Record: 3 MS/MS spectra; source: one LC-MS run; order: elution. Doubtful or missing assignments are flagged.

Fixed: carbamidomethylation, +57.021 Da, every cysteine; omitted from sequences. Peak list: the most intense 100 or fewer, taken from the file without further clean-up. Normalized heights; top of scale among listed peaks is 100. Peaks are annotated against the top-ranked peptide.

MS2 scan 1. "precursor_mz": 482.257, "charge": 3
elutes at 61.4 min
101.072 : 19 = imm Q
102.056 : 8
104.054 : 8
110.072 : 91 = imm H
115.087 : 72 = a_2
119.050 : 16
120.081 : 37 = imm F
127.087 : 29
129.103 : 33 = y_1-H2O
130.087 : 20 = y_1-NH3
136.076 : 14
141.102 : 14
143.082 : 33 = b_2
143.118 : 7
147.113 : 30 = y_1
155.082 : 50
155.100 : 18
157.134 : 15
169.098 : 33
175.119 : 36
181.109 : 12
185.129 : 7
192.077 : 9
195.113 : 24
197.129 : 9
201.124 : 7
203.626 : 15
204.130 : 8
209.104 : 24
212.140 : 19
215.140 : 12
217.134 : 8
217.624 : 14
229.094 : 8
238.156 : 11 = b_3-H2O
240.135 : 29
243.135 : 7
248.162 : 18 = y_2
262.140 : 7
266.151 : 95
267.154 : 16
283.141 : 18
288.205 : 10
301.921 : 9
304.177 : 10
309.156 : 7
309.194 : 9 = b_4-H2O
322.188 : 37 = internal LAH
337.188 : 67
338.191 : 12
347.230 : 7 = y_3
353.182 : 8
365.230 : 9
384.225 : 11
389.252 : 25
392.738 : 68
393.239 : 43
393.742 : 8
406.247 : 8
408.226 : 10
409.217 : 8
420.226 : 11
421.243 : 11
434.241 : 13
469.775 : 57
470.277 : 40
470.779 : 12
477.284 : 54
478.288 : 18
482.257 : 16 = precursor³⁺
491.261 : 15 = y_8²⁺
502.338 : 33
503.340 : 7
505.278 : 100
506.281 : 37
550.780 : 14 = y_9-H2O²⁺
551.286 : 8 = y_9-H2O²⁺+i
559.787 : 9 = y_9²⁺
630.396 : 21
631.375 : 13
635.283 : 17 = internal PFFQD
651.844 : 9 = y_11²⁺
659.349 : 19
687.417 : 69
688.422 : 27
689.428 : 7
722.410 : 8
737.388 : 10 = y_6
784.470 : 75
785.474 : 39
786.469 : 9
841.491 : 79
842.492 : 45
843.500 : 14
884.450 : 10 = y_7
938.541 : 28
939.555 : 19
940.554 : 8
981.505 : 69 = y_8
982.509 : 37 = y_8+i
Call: AALAHPFFQDVTK
Reliability: 99%
From protein: Cyclin-dependent kinase 2 (CDK2, P24941)
Species: Homo sapiens
Measured neutral mass: 1443.749 Da

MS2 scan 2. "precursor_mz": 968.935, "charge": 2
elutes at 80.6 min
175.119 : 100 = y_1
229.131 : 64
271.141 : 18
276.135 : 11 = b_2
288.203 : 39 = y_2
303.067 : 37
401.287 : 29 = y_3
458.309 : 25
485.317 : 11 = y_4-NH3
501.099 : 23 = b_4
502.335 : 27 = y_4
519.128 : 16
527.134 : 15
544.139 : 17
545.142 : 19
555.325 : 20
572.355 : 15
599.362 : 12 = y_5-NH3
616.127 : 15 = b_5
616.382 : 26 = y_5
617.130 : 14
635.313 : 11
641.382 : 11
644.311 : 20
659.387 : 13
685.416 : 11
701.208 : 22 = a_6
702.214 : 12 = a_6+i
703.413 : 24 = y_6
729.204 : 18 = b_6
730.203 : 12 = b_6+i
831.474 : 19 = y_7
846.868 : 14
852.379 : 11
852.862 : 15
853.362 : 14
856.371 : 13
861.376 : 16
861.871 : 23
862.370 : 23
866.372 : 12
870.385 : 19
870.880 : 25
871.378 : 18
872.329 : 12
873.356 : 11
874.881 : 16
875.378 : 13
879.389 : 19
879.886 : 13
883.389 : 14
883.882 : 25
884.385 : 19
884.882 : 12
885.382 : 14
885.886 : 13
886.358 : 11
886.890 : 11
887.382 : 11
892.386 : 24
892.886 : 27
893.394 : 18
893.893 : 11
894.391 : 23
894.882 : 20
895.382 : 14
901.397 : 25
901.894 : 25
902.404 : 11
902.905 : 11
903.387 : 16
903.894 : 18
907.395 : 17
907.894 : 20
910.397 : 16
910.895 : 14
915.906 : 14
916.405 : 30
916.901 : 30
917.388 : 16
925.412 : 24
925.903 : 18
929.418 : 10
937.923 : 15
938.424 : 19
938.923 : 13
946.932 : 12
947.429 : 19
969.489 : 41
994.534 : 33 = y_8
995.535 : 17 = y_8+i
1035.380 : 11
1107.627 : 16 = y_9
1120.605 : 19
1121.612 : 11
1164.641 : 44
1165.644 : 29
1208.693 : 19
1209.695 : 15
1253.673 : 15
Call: FQDGDLTLYQSNTILR plus an iron(III) ion in place of three protons (+52.911 Da), site not determined
Reliability: 90%
From protein: Glutathione S-transferase P (GSTP1, P09211)
Species: Homo sapiens
Measured neutral mass: 1935.855 Da

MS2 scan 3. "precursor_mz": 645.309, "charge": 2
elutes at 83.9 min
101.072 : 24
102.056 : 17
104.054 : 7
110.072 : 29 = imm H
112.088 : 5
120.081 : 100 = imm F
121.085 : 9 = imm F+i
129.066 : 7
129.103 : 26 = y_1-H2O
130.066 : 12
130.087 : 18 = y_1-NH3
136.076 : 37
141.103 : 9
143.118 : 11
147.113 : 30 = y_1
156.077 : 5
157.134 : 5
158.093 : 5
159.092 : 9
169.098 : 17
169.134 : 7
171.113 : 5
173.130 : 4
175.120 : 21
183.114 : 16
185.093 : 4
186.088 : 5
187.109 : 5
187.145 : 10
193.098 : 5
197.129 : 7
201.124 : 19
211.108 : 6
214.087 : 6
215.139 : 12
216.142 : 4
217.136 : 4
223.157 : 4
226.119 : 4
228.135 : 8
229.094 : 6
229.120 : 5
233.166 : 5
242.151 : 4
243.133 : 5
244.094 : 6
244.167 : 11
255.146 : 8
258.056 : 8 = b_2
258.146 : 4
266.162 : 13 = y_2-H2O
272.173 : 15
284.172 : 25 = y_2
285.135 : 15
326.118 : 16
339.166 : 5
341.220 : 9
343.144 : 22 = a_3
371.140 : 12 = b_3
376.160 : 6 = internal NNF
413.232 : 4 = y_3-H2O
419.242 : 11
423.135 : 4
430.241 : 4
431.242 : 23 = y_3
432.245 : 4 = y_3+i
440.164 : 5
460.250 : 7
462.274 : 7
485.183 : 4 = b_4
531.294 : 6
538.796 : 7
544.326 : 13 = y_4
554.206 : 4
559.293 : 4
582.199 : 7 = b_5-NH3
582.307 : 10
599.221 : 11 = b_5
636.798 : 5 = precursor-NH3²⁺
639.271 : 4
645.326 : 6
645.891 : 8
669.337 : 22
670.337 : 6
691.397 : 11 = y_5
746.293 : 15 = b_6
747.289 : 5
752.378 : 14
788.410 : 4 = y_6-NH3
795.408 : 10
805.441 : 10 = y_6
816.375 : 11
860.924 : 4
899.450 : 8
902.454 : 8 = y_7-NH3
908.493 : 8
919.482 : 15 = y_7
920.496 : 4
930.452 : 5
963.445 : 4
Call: CN[Ammonia-loss]INNFIFHK
Reliability: 75%
Measured neutral mass: 1288.603 Da

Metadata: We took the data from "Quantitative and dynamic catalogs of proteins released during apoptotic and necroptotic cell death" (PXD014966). The sample originates from Homo sapiens. Conditions of this sample: time: 3 h; method: label-free. The proteins had been digested by trypsin. Fragmented by HCD.